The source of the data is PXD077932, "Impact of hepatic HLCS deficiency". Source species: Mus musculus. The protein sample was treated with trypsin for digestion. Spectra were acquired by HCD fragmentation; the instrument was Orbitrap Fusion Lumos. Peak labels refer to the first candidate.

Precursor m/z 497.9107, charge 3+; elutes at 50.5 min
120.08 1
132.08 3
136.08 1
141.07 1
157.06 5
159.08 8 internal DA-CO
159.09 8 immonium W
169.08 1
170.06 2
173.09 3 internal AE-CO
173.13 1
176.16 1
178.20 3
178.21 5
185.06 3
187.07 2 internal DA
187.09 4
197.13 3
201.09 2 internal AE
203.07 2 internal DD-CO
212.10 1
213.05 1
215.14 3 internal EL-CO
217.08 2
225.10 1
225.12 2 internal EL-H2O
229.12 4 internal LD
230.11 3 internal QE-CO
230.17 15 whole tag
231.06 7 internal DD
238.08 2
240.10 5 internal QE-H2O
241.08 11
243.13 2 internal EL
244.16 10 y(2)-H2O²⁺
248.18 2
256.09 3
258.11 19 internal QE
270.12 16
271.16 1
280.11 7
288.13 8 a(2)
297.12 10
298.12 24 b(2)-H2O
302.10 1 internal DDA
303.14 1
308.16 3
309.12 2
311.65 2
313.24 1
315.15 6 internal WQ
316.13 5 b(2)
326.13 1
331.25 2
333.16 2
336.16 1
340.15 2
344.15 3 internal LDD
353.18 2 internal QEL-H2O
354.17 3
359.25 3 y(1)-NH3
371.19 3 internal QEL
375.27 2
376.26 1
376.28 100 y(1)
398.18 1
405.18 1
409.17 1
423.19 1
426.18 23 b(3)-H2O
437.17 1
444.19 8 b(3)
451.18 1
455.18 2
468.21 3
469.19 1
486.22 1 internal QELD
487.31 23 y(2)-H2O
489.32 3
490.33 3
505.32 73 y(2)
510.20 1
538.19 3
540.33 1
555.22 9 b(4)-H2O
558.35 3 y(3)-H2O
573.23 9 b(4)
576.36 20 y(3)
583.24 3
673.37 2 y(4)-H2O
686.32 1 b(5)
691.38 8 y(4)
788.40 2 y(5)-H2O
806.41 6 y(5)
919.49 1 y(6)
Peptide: EWQELDDAEK(tmt)
Confidence: 99%
Elemental formula: C62[13C]4H99N14[15N]O24
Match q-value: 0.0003
From protein: 26S proteasome non-ATPase regulatory subunit 2 (Psmd2, Q8VDM4)
Residues: 169-178
Protein's organism: Mus musculus
Residues the ladder does not order: E1-W2